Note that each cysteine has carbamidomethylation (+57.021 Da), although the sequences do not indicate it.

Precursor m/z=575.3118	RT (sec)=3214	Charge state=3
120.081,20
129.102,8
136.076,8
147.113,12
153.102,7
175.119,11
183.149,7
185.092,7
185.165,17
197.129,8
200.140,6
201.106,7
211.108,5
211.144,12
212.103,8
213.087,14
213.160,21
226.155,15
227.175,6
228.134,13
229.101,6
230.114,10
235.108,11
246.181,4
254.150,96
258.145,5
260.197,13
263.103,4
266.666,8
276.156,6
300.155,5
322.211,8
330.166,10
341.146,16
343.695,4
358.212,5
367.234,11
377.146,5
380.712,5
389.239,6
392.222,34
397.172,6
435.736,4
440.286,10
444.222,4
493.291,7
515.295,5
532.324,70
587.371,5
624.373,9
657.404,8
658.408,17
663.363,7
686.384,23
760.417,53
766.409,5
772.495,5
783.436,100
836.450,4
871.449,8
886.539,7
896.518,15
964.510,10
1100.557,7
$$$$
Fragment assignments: Imm-F (120.081) | y1 (175.119) | a2 (185.165) | b2 (213.160) | y4 2+ (266.666) | int. PDQ (341.146) | int. PLF (358.212) | y6 2+ (380.712) | int. PSPD (397.172) | b4 (440.286) | y4-NH3 (515.295) | y4 (532.324) | b6 (624.373) | y5 (663.363) | y6 (760.417) | b8 (836.450) | y7-NH3 (871.449) | b9 (964.510) | y9 (1100.557)
Best candidate: IVINPSPDQPMPLFR
Confidence: 99%
PTMs: none
Molecular formula: C79H126N20O21S
Precursor error: +0.5 ppm
Share of listed intensity explained: 33%
Backbone bonds with an ion: 8 of 14
Precursor neutral mass: 1722.914 Da

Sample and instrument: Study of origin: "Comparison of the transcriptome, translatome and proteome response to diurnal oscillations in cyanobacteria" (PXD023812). The sample was prepared from Synechocystis sp. PCC 6803 substr. GT-I. Sample details: strain: PCC 6803 substrain GT-I; material: cells; medium: BG-11; setting: turbidostat photobioreactor, artificial day-night light regime, 7% CO2. The enzyme used for digestion was trypsin. Fragmentation was carried out by HCD, with Q Exactive HF as the instrument.